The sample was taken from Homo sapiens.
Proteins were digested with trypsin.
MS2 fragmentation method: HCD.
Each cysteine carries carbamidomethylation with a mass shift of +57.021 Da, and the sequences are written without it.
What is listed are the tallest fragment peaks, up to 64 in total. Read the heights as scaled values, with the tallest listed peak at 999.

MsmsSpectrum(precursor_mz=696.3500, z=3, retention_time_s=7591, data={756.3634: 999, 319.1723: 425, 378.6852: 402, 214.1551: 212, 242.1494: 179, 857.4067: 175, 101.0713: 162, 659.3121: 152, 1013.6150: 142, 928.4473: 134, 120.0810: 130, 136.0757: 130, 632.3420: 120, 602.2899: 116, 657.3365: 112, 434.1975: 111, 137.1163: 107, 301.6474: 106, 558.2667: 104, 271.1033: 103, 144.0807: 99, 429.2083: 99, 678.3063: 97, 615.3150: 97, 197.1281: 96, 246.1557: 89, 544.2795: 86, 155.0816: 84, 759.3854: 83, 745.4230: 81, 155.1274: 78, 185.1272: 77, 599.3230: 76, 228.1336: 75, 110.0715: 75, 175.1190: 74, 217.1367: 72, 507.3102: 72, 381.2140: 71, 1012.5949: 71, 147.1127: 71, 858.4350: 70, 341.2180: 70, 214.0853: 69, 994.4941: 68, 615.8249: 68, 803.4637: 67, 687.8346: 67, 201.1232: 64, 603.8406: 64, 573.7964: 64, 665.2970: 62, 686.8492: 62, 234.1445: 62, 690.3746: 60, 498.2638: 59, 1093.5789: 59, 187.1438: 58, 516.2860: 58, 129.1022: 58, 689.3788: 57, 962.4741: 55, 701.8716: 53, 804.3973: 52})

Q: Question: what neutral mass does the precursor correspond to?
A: Applying (m/z − 1.00728) × 3 yields 2086.028 Da.

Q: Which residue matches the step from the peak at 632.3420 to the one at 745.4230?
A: A residue mass of 113.0841, that of leucine or isoleucine (L/I), matches the observed gap of 113.0810.

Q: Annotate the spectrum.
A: a1+ 101.0713, imm. Y 136.0757, internal PG 155.0816, y1+ 175.1190, internal AI 185.1272, a2+ 214.1551, b2+ 242.1494, y6++ 301.6474, y3+ 319.1723, b3+ 341.2180, y8++ 378.6852, b4-NH3+ 381.2140, y9++ 429.2083, y4+ 434.1975, b5-NH3+ 544.2795, y6+ 602.2899, b6-NH3+ 615.3150, b6+ 632.3420, y7+ 659.3121, b7+ 745.4230, y8+ 756.3634, y9+ 857.4067, y10+ 928.4473

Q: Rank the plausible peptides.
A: QIVGYAIGTQQATPGPAN[Deamidated]SGR
Conf.: 90%